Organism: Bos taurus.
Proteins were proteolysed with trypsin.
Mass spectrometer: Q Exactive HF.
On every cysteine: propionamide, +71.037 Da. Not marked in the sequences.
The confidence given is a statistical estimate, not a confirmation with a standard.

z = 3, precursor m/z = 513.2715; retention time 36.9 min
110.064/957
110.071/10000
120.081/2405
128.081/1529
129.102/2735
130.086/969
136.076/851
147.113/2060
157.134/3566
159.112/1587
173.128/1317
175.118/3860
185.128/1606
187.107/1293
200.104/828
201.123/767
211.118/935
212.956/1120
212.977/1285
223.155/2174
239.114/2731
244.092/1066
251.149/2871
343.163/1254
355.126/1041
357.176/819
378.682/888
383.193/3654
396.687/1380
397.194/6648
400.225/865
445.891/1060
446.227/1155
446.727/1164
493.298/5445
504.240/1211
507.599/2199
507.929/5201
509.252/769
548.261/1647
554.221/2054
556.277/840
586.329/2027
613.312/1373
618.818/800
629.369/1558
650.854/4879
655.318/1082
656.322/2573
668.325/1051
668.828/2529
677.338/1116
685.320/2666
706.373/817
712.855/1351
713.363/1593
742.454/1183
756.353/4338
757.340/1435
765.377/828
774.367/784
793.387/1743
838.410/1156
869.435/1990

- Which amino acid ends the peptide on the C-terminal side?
  It is arginine (R).

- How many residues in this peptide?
  A total of 13 residues.

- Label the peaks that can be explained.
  {"175.118": "y1 +R", "548.261": "y4 +CQA", "685.320": "y5 +H", "343.163": "y5++", "756.353": "y6 +A", "378.682": "y6++", "869.435": "y7 +I", "613.312": "y10++ +NEL", "677.338": "y11++ +Q", "712.855": "y12++ +A", "185.128": "b2 +LA", "556.277": "b5 +QNE", "668.325": "y11-H2O++", "668.828": "y11-NH3++", "157.134": "a2", "357.176": "internal NEL", "110.071": "imm H"}

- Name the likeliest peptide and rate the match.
  LAQNELIAHCQAR
Match confidence: secure, 99%

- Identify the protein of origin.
  Aldo-keto reductase family 1 member A1 (AKR1A1, Q3ZCJ2), residues 191 to 203.